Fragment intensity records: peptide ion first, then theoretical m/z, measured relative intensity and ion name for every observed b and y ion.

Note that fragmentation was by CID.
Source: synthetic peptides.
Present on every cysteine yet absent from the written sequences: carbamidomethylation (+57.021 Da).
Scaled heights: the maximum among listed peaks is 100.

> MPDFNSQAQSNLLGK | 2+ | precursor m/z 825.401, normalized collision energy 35
<peaks>
(317.218, 14) [y3]
(344.127, 12) [b3]
(430.302, 9) [y4]
(491.196, 11) [b4]
(544.345, 14) [y5]
(580.307, 1) [y11 2+]
(605.239, 16) [b5]
(631.377, 37) [y6]
(653.841, 3) [y12 2+]
(692.271, 6) [b6]
(711.355, 3) [y13 2+]
(759.436, 100) [y7]
(830.473, 27) [y8]
(891.367, 8) [b8]
(958.532, 25) [y9]
(1019.425, 13) [b9]
(1045.564, 54) [y10]
(1106.457, 3) [b10]
(1159.607, 50) [y11]
(1220.500, 9) [b11]
(1306.675, 22) [y12]
(1333.584, 13) [b12]
(1421.702, 17) [y13]
(1446.668, 22) [b13]
(1503.690, 5) [b14]
(1518.755, 3) [y14]
</peaks>

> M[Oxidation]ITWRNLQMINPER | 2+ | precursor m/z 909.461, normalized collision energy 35
<peaks>
(304.162, 7) [y2]
(401.214, 45) [y3]
(444.224, 7) [y7 2+]
(466.245, 4) [b7 2+]
(515.257, 36) [y4]
(530.274, 4) [b8 2+]
(548.254, 2) [b4]
(628.341, 27) [y5]
(635.838, 7) [y10 2+]
(704.355, 13) [b5]
(709.358, 5) [b11 2+]
(728.878, 11) [y11 2+]
(757.884, 5) [b12 2+]
(759.382, 7) [y6]
(779.401, 5) [y12 2+]
(818.398, 9) [b6]
(822.405, 13) [b13 2+]
(887.440, 100) [y7]
(1059.540, 5) [b8]
(1114.567, 11) [y9]
(1190.581, 9) [b9]
(1270.668, 7) [y10]
(1303.665, 24) [b10]
(1417.708, 47) [b11]
(1456.748, 5) [y11]
(1514.761, 2) [b12]
(1557.795, 5) [y12]
(1643.803, 56) [b13]
</peaks>

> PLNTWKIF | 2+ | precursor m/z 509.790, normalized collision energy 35
<peaks>
(166.086, 15) [y1]
(211.144, 21) [b2]
(279.170, 18) [y2]
(325.187, 17) [b3]
(370.708, 5) [b6 2+]
(404.721, 6) [y6 2+]
(407.265, 10) [y3]
(426.235, 16) [b4]
(427.250, 100) [b7 2+]
(461.263, 3) [y7 2+]
(593.345, 13) [y4]
(612.314, 24) [b5]
(694.392, 16) [y5]
(740.409, 48) [b6]
(808.435, 76) [y6]
(853.493, 45) [b7]
(921.519, 12) [y7]
</peaks>

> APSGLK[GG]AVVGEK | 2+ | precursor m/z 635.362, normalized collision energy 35
<peaks>
(256.129, 4) [b3]
(276.155, 6) [y2]
(313.151, 2) [b4]
(333.177, 54) [y3]
(334.690, 2) [b6 2+]
(422.748, 16) [y7 2+]
(426.235, 10) [b5]
(432.245, 45) [y4]
(479.290, 7) [y8 2+]
(507.801, 19) [y9 2+]
(531.314, 20) [y5]
(551.317, 100) [y10 2+]
(562.309, 7) [b11 2+]
(599.843, 100) [y11 2+]
(602.351, 98) [y6]
(668.373, 36) [b6]
(739.410, 13) [b7]
(838.478, 30) [b8]
(844.489, 42) [y7]
(937.547, 47) [b9]
(957.573, 7) [y8]
(994.568, 3) [b10]
(1014.594, 36) [y9]
(1101.626, 37) [y10]
(1123.611, 12) [b11]
</peaks>

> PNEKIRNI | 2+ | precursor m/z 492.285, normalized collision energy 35
<peaks>
(212.103, 42) [b2]
(246.145, 4) [y2]
(258.169, 2) [y4 2+]
(341.146, 48) [b3]
(369.716, 17) [b6 2+]
(386.737, 4) [y6 2+]
(402.246, 60) [y3]
(426.738, 100) [b7 2+]
(443.759, 96) [y7 2+]
(469.241, 60) [b4]
(515.330, 90) [y4]
(582.325, 17) [b5]
(643.425, 67) [y5]
(738.426, 15) [b6]
(772.468, 79) [y6]
(852.469, 4) [b7]
(886.510, 21) [y7]
</peaks>